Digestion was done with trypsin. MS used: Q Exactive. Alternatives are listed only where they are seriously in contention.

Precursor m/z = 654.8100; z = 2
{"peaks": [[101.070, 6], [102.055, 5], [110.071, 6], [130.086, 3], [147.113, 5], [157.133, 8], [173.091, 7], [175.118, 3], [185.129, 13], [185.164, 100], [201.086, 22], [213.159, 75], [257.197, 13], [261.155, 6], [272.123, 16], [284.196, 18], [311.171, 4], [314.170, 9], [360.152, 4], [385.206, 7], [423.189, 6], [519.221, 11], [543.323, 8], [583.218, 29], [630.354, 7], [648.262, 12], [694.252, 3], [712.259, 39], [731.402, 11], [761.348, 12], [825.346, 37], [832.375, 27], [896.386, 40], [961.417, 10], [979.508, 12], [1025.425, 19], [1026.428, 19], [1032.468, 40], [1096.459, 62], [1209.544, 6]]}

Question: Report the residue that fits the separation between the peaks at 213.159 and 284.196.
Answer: The match is alanine (A): gap 71.037, residue mass 71.037.

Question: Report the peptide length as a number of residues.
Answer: Peptide length = 11 residues.

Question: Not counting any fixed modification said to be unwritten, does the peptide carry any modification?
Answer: Yes, list carbamidomethylation on C8 and oxidation on M9.

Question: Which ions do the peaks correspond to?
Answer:
m/z 102.06: immonium E
m/z 130.09: y1-NH3
m/z 147.11: y1
m/z 157.13: int LA-CO
m/z 173.09: int AE-CO
m/z 185.13: int LA
m/z 185.16: a2
m/z 201.09: int AE
m/z 213.16: b2
m/z 272.12: int AEA
m/z 284.20: b3
m/z 314.17: int LAE
m/z 385.21: int LAEA
m/z 423.19: y3
m/z 519.22: y4-CH4SO
m/z 583.22: y4
m/z 648.26: y5-CH4SO
m/z 694.25: y5-H2O
m/z 712.26: y5
m/z 761.35: y6-CH4SO
m/z 825.35: y6
m/z 896.39: y7
m/z 1025.43: y8
m/z 1026.43: y8 isotope
m/z 1032.47: y9-CH4SO
m/z 1096.46: y9
m/z 1209.54: y10

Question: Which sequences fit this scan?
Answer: VLAEALEC(+57.02)M(+15.99)EK - 99%